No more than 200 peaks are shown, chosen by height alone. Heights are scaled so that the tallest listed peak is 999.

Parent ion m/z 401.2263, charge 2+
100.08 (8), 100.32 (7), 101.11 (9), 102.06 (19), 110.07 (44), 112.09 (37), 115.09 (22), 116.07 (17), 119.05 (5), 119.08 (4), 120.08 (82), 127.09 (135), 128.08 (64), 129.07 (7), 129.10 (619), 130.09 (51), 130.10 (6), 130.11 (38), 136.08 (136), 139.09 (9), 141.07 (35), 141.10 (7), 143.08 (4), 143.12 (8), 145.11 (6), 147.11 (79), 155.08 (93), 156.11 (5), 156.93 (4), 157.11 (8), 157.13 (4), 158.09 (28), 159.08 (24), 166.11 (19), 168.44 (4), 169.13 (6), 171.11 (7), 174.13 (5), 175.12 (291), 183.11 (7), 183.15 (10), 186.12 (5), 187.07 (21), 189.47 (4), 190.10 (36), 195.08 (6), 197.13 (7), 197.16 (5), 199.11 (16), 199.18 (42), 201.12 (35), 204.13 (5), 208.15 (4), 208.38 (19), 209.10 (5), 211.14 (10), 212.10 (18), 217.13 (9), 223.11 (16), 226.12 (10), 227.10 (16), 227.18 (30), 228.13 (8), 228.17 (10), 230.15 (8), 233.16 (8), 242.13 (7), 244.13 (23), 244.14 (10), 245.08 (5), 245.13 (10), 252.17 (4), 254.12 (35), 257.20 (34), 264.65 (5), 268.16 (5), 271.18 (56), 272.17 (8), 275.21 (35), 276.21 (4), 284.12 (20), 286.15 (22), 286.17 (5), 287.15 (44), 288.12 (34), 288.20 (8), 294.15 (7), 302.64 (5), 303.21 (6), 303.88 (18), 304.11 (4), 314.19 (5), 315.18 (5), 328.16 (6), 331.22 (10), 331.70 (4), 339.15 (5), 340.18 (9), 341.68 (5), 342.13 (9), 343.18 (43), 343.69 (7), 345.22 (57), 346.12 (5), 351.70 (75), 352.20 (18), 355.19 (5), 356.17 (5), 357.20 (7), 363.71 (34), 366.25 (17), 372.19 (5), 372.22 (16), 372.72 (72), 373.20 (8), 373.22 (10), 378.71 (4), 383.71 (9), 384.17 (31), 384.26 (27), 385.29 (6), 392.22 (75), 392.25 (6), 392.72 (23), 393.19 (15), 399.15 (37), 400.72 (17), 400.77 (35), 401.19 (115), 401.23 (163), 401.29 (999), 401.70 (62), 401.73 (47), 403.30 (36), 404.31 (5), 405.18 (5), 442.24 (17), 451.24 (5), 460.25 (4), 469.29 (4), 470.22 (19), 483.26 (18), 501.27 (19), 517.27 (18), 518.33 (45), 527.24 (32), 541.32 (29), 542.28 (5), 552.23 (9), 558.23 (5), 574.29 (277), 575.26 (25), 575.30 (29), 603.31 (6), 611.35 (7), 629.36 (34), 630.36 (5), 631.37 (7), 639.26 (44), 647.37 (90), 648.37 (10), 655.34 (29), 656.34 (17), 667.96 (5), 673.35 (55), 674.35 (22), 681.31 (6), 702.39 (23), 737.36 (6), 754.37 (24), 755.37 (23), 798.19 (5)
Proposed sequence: GPEDKKK
Assignment confidence: 0.99
PTMs: none | Formula: C34H60N10O12 | Mass error: -1.5 ppm | Share of listed intensity explained: 34% | Backbone bonds with an ion: 6 of 6 | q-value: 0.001
Peaks accounted for:
y1: 147.11
y2: 275.21
y3: 403.30
y4: 518.33
y5: 647.37
y6++: 372.72
b2: 155.08
b3: 284.12
b4: 399.15
b5: 527.24
b6: 655.34
y1-H2O: 129.10
y1-NH3: 130.09
y2-H2O: 257.20
y3-H2O: 385.29
y5-H2O: 629.36
y5-H2O++: 315.18
y6-H2O++: 363.71
a2: 127.09
precursor-H2O++: 392.22
precursor++: 401.23
internal PED: 342.13
internal DKK: 372.22
internal PEDK: 470.22
internal EDKK: 501.27
imm(K): 101.11
imm(E): 102.06
y1-H2O isotope: 130.11
y2 isotope: 276.21
y6++ isotope: 373.22
precursor-H2O++ isotope: 392.72
precursor++ isotope: 401.73
y3 isotope: 404.31
y5-H2O isotope: 630.36
y5 isotope: 648.37
b6 isotope: 656.34

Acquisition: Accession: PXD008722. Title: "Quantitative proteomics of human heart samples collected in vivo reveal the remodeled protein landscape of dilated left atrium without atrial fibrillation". Organism of origin: Homo sapiens. Digestion enzyme: trypsin. Recorded with HCD fragmentation (instrument: Q Exactive).